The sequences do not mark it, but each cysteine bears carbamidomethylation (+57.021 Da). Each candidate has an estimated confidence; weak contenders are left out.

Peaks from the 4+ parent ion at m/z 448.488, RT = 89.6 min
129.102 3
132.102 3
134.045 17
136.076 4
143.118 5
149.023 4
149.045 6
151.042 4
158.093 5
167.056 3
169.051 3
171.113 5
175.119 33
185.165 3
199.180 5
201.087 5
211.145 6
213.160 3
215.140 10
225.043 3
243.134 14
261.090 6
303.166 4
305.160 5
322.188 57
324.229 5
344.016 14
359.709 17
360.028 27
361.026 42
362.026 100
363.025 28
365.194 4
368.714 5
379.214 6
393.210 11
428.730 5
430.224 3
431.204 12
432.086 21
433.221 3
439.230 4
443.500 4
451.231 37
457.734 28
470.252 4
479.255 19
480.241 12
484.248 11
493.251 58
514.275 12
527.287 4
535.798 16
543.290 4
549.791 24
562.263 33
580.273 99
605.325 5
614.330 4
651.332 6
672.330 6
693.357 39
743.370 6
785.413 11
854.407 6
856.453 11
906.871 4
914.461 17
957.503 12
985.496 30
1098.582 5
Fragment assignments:
158.093 y1-NH3
175.119 y1
201.087 internal EA
215.140 internal EL-CO
243.134 internal EL
305.160 y2-NH3
322.188 y2
393.210 b6++
433.221 y3-H2O
451.231 y3
457.734 b7++
484.248 b8-H2O++
493.251 b8++
543.290 b4
549.791 b9++
562.263 y4-H2O
580.273 y4
672.330 b5
693.357 y5
785.413 b6
914.461 b7
957.503 a8
985.496 b8
1098.582 b9
Possible identities: {"KREEELEALLEEFR": 0.99}
Monoisotopic mass: 1789.9210 Da | Explained intensity: 53% | Bonds covered: 10 of 13 | Precursor neutral mass: 1789.923 Da | Stretches of unproven order: K1-E4

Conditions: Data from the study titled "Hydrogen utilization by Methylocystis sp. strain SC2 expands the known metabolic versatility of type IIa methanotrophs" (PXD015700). Sample from Methylocystis hydrogenophila. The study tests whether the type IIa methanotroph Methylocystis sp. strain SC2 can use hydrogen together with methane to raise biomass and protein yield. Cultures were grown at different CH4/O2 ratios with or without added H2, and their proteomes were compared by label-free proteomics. Recorded for this sample: strain: SC2; material: cells. The proteins had been digested by trypsin. The instrument in this experiment was Q Exactive.